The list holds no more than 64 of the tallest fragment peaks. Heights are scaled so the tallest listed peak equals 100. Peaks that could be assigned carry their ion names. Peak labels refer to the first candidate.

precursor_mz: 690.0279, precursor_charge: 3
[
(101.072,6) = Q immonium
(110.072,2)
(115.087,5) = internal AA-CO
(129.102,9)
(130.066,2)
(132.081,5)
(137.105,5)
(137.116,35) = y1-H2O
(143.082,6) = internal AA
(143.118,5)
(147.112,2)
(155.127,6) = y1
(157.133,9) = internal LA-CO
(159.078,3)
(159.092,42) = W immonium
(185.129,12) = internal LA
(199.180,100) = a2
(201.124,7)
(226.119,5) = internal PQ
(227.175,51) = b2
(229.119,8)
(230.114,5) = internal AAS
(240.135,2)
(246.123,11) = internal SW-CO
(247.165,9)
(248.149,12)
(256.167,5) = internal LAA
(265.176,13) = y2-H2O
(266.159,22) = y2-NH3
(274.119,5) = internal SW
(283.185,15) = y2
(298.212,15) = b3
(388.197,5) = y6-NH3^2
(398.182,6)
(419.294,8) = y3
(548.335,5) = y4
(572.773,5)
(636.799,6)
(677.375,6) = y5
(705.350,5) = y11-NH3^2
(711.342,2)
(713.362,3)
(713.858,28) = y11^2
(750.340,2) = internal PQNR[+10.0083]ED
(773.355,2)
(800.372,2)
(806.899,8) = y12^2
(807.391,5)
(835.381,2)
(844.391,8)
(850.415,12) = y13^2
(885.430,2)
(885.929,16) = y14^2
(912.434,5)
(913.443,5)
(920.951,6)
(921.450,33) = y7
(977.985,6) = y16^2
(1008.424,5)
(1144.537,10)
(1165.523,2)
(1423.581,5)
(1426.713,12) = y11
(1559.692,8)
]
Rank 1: ILAASWPQNR[+10.0083]EDEEK[+8.0142]QK[+8.0142] (prob. 99%)
Modifications: a heavy SILAC label on R10, a heavy SILAC label on K15 and a heavy SILAC label on K17; Molecular formula: C70[13C]18H140N18[15N]8O30; Theoretical neutral mass: 2067.0595 Da; Error: +1.1 ppm; Backbone bonds with an ion: 12 of 16; Protein's organism: Homo sapiens; Measured neutral mass: 2067.062 Da

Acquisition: Sample: Homo sapiens. Sample details: strain: HEK293T; material: nuclear extract pull-down; extract: mononucleosome pull-down, in-gel digest; bait: H2AK119ub1 mononucleosome and unmodified H2A mononucleosome mixed. Digestion was done with trypsin. Acquired on Q Exactive with HCD.